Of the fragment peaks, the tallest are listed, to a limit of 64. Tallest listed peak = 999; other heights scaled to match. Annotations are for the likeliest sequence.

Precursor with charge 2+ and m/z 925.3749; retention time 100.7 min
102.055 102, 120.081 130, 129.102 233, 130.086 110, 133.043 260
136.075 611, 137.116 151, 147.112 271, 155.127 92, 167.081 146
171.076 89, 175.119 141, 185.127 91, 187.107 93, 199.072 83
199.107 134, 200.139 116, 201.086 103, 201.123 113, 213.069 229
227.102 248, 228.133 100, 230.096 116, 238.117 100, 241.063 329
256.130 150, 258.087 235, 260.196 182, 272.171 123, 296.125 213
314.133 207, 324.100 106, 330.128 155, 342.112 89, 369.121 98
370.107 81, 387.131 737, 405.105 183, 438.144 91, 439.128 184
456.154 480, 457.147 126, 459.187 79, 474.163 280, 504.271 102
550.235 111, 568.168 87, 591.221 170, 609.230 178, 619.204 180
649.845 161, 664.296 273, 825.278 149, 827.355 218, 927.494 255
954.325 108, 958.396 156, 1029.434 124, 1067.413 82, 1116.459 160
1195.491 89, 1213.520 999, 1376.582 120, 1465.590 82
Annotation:
| m/z | ion |
|---|---|
| 147.112 | y1 |
| 260.196 | y2 |
| 504.271 | y4 |
| 664.296 | y5 |
| 827.355 | y6 |
| 958.396 | y7 |
| 1029.434 | y8 |
| 1116.459 | y9 |
| 1213.520 | y10 |
| 1376.582 | y11 |
| 258.087 | b2 |
| 387.131 | b3 |
| 474.163 | b4 |
| 129.102 | y1-H2O |
| 130.086 | y1-NH3 |
| 1195.491 | y10-H2O |
| 369.121 | b3-H2O |
| 456.154 | b4-H2O |
| 133.043 | a1 |
| 230.096 | a2 |
| 199.107 | PE-CO internal |
| 227.102 | PE internal |
| 238.117 | PSA-H2O internal |
| 256.130 | PSA internal |
| 296.125 | PES-H2O internal |
| 314.133 | PES internal |
| 324.100 | YC(cam) internal |
| 405.105 | C(cam)DE internal |
| 439.128 | YC(cam)D internal |
| 550.235 | PSAMY internal |
| 568.168 | YC(cam)DE internal |
| 102.055 | imm. E |
| 136.075 | imm. Y |
Matches:
* C(cam)PESYPSAMYC(cam)DELK [99%]
Molecular formula: C78H116N18O28S3
Monoisotopic mass: 1848.7369 Da
Precursor error: -0.9 ppm
Share of listed intensity explained: 65%
Organism: Homo sapiens
Observed mass: 1848.735 Da

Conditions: This one is from Homo sapiens. Fragmentation technique: HCD.